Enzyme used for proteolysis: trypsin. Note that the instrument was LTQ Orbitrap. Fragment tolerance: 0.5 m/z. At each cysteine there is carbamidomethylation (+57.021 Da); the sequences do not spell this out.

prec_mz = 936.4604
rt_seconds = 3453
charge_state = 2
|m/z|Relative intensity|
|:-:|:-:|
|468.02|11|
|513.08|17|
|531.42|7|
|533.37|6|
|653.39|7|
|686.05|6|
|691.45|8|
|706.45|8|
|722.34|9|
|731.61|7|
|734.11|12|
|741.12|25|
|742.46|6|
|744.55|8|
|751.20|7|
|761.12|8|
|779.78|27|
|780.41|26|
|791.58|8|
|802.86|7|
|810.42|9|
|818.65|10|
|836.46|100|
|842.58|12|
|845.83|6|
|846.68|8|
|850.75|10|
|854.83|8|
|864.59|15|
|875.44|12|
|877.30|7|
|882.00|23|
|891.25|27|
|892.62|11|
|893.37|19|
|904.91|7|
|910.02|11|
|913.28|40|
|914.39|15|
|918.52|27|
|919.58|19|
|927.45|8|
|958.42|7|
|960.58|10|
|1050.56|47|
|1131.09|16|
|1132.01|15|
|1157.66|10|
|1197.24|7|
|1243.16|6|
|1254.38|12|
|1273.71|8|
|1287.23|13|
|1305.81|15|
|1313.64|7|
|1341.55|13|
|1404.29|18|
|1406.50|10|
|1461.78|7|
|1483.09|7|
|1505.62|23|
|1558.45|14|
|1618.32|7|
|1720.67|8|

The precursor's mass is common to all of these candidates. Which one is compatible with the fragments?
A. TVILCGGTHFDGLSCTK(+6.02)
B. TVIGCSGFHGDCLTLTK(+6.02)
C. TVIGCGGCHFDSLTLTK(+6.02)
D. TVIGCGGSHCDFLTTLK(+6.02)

B. The matched b and y ions number 6 for A, 16 for B, 10 for C and 9 for D.

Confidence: 0.99
Ion assignments: [(836.46, "y15(2+)"), (1050.56, "y9"), (913.28, "y8"), (779.78, "y14(2+)"), (741.12, "y6"), (1505.62, "b14"), (1404.29, "b13"), (513.08, "b5-H2O"), (1131.09, "b11"), (914.39, "y8 isotope"), (1558.45, "y14"), (1341.55, "y12"), (1254.38, "y11"), (468.02, "y4"), (927.45, "precursor-H2O(2+)"), (751.20, "y13(2+)"), (1197.24, "y10"), (1618.32, "b15")]